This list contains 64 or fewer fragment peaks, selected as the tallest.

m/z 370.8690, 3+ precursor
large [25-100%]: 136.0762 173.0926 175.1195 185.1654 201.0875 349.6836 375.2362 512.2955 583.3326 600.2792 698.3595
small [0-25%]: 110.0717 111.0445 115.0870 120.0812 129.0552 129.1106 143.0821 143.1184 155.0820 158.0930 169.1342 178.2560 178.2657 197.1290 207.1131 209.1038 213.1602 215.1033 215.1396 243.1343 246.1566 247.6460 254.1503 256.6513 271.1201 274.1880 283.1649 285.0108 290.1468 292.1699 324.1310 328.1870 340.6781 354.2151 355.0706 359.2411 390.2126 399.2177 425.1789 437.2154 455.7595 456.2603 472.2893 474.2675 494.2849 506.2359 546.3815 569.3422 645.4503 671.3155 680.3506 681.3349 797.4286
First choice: AELVDAHTVR
Reliability: 99%
Competing matches: nothing close
Modified residues: none; Precursor error: +2.0 ppm; Share of listed intensity explained: 67%; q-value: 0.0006; From protein: Glutathione reductase (gor, Q2K7M9); Measured neutral mass: 1109.585 Da; Order not fixed by the main ion series: A1-E2
Fragment matches: 698.3595 -> y6, 173.0926 -> a2, 175.1195 -> y1, 185.1654 -> internal-LV-CO, 583.3326 -> y5, 375.2362 -> y3, 201.0875 -> b2, 512.2955 -> y4, 349.6836 -> y6++, 797.4286 -> y7, 256.6513 -> y4++, 110.0717 -> immonium H, 292.1699 -> y5++, 399.2177 -> y7++, 215.1396 -> internal-EL-CO, 274.1880 -> y2, 213.1602 -> internal-LV, 215.1033 -> internal-VD, 283.1649 -> y5-H2O++, 247.6460 -> y4-H2O++, 340.6781 -> y6-H2O++, 681.3349 -> y6-NH3, 209.1038 -> internal-AH, 390.2126 -> y7-H2O++, 158.0930 -> y1-NH3, 328.1870 -> internal-LVD, 324.1310 -> internal-DAH, 243.1343 -> internal-EL, 680.3506 -> y6-H2O, 494.2849 -> y4-H2O, 456.2603 -> y8++ 13C, 425.1789 -> internal-DAHT, 455.7595 -> y8++

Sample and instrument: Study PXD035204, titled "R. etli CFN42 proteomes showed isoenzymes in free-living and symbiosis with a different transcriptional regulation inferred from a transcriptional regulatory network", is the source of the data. The biological material was derived from Rhizobium etli CFN 42. Conditions of this sample: strain: CFN42; material: free-living cells; setting: free-living culture; time: 6 h growth; medium: minimal medium with ammonium chloride and succinate. The digesting enzyme was trypsin. The spectra come from LTQ, and fragmentation was by HCD.